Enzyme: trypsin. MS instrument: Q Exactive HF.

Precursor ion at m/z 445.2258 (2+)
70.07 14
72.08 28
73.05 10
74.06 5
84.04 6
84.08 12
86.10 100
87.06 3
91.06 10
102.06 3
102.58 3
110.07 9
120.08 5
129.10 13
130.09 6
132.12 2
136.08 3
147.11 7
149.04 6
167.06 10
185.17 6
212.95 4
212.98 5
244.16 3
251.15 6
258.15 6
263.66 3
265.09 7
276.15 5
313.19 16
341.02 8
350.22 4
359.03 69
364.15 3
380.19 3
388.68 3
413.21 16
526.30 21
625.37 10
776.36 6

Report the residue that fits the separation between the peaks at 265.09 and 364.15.
The residue matching the gap of 99.06 is valine (V), residue mass 99.07.

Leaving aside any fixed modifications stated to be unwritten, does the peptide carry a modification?
Yes. Mods: trioxidation on C2.

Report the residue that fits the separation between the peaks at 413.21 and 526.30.
For a gap of 113.09, the match is leucine or isoleucine (L/I), with residue mass 113.08.

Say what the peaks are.
72.08 [immonium V], 84.04 [immonium E-H2O], 84.08 [immonium K-NH3], 86.10 [immonium L/I], 102.06 [immonium E], 110.07 [immonium H], 129.10 [y1-H2O], 130.09 [y1-NH3], 147.11 [y1], 251.15 [internal LH], 258.15 [y2-H2O], 265.09 [b2], 276.15 [y2], 313.19 [y5 2+], 350.22 [internal VLH], 364.15 [b3], 380.19 [internal LHE], 388.68 [y6 2+], 413.21 [y3], 526.30 [y4], 625.37 [y5], 776.36 [y6]

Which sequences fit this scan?
LC(+47.98)VLHEK (0.90)

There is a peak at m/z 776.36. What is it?
The m/z 776.36 peak is y6, meaning the last 6 residues (CVLHEK), charge 1+.